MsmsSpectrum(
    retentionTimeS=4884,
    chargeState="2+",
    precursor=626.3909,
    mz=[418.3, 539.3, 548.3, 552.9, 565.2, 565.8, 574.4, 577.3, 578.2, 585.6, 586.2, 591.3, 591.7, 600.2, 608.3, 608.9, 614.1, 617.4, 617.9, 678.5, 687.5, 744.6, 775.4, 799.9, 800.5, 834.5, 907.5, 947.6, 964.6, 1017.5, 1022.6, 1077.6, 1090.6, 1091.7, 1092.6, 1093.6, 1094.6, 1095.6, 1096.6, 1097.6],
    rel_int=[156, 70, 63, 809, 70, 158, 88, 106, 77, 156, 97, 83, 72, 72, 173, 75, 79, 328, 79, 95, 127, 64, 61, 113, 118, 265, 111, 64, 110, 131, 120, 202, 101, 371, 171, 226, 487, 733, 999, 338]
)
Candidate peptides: {"(tmtpro)-LGVLGYGLR": "99%"}
Formula: C52[13C]7H99N13[15N]2O14
Calculated mass: 1250.7671 Da
Bond coverage: 7 of 8
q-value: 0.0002
Source protein: Oxidoreductase with transcriptional repressor domain (KY5_7169, A0A291QKY2)
Order taken from the database: G2-V3
Explained peaks:
617.4: parent-H2O++
834.5: y8
1077.6: b8
418.3: b1
687.5: b4
907.5: b6
964.6: b7
678.5: y6
574.4: b3
565.2: y5
744.6: b5
947.6: b7-NH3
548.3: y5-NH3

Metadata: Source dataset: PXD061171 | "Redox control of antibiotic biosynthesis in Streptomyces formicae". organism=Streptomyces formicae. Recorded for this sample: material: whole-cell biomass; medium: SFM agar; time: 5 days growth. Enzyme used for proteolysis: trypsin. Instrument: Orbitrap Eclipse; fragmentation: CID. Fragments were measured at unit resolution, so match them within 0.5 m/z.